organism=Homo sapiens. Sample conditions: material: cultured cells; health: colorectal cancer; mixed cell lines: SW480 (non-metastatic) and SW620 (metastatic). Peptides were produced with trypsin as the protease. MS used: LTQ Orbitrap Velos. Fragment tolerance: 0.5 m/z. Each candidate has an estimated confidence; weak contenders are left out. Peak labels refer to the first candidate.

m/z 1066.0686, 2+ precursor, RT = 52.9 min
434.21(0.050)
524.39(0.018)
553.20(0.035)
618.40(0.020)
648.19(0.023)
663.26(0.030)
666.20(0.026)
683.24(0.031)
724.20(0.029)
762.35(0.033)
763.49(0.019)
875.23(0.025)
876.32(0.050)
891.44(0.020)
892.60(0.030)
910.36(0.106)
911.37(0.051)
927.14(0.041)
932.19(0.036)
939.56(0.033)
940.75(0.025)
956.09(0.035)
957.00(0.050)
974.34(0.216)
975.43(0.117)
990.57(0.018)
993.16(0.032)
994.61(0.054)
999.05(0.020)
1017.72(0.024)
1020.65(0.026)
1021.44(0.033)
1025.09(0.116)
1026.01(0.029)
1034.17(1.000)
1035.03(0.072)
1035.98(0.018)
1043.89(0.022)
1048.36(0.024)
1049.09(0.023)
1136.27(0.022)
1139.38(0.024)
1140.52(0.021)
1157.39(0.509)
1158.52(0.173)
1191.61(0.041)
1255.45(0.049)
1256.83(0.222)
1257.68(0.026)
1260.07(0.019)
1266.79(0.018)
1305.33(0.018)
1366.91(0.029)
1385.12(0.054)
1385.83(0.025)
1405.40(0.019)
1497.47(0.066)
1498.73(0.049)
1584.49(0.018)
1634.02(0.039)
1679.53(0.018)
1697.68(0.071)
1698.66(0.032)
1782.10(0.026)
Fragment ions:
m/z 434.21: y4
m/z 663.26: y6
m/z 762.35: y7
m/z 876.32: y8
m/z 1157.39: y11
m/z 1256.83: y12
m/z 891.44: y17^2
m/z 875.23: b8
m/z 974.34: b9
m/z 1255.45: b12
m/z 1697.68: b16
m/z 1139.38: y11-18
m/z 763.49: y7+i
m/z 975.43: b9+i
m/z 1158.52: y11+i
m/z 1257.68: y12+i
m/z 1698.66: b16+i
Top hit: M[Oxidation]MANGILKVPAINVNDSVTK
Assignment confidence: low
Other possibilities: MM[Oxidation]ANGILKVPAINVNDSVTK - low
Organism: Homo sapiens
Neutral mass: 2130.123 Da